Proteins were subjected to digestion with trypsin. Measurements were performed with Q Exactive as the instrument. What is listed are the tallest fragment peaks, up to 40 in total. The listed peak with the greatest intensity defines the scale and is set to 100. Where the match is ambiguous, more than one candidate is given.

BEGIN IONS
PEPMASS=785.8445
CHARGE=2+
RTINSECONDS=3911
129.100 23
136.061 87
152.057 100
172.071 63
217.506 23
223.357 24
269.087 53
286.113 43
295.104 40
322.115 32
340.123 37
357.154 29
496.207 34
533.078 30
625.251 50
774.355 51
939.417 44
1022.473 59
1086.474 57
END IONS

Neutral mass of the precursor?
First m/z − 1.00728, then × 2: 1569.674 Da.

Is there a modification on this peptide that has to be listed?
Yes. Mods: oxidation on M12.

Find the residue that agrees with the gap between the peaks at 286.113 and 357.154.
The spacing of 71.041 matches alanine (A), whose residue mass is 71.037.

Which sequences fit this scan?
GNNAQFTNVEDM(+15.99)SK
Assignment confidence: 0.99

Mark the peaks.
496.207 (y(4)), 625.251 (y(5)), 939.417 (y(8)), 1086.474 (y(9)), 172.071 (b(2)), 286.113 (b(3)), 357.154 (b(4)), 1022.473 (y(9)-CH4SO), 269.087 (b(3)-NH3), 340.123 (b(4)-NH3)